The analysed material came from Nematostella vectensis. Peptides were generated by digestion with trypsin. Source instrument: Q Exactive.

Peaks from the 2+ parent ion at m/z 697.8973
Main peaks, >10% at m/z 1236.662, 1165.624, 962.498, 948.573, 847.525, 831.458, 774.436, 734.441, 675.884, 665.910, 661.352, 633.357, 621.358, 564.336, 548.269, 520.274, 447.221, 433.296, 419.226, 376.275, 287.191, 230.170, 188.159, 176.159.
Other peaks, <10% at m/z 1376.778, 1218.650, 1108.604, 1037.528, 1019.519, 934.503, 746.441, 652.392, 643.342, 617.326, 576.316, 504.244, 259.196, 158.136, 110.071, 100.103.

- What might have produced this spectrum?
  (tmt)-GC(cam)TILGMGK(tmt) (prob. 99%)

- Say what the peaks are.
  - 230.170: tag ion
- 621.358: y4
- 661.352: b4
- 734.441: y5
- 774.436: b5
- 548.269: b3
- 433.296: y2
- 831.458: b6
- 633.357: a4
- 376.275: y1
- 447.221: b2
- 962.498: b7
- 520.274: a3
- 564.336: y3
- 847.525: y6
- 287.191: b1
- 419.226: a2
- 948.573: y7
- 1019.519: b8
- 1108.604: y8
- 746.441: a5
- 934.503: a7
- 259.196: a1
- 643.342: b4-H2O